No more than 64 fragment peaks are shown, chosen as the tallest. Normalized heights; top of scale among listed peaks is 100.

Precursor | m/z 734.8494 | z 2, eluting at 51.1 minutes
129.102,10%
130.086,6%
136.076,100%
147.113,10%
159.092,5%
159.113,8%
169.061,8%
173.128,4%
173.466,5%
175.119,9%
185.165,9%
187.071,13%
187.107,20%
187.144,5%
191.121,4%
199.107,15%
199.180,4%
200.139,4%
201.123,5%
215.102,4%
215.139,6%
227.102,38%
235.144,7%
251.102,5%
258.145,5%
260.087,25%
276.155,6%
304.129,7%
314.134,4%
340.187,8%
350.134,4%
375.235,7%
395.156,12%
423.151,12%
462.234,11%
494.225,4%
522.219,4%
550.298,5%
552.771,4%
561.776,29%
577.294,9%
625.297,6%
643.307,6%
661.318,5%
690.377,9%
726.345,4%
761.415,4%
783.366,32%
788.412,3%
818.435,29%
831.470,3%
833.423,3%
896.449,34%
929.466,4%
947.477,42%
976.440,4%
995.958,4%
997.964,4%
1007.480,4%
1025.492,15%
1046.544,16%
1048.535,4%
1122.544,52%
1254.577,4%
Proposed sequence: ITDATEYLDWNK
Match confidence: outside chance
Observed mass: 1467.684 Da
Labelled peaks:
129.102,10% <y1-H2O>
130.086,6% <y1-NH3>
136.076,100% <immonium Y>
147.113,10% <y1>
159.092,5% <immonium W>
159.113,8% <?>
169.061,8% <?>
173.128,4% <?>
173.466,5% <?>
175.119,9% <?>
185.165,9% <?>
187.071,13% <?>
187.107,20% <?>
187.144,5% <a2>
191.121,4% <?>
199.107,15% <?>
199.180,4% <?>
200.139,4% <?>
201.123,5% <?>
215.102,4% <?>
215.139,6% <b2>
227.102,38% <?>
235.144,7% <?>
251.102,5% <?>
258.145,5% <?>
260.087,25% <?>
276.155,6% <?>
304.129,7% <?>
314.134,4% <?>
340.187,8% <?>
350.134,4% <?>
375.235,7% <?>
395.156,12% <?>
423.151,12% <?>
462.234,11% <?>
494.225,4% <?>
522.219,4% <?>
550.298,5% <?>
552.771,4% <?>
561.776,29% <?>
577.294,9% <?>
625.297,6% <?>
643.307,6% <?>
661.318,5% <?>
690.377,9% <?>
726.345,4% <precursor-NH3^2>
761.415,4% <?>
783.366,32% <?>
788.412,3% <?>
818.435,29% <?>
831.470,3% <?>
833.423,3% <?>
896.449,34% <?>
929.466,4% <?>
947.477,42% <?>
976.440,4% <?>
995.958,4% <?>
997.964,4% <?>
1007.480,4% <?>
1025.492,15% <?>
1046.544,16% <?>
1048.535,4% <?>
1122.544,52% <?>
1254.577,4% <y10>

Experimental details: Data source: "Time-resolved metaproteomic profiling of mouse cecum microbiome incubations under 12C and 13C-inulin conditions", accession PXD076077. enzyme=trypsin. Setup: Orbitrap Fusion, HCD.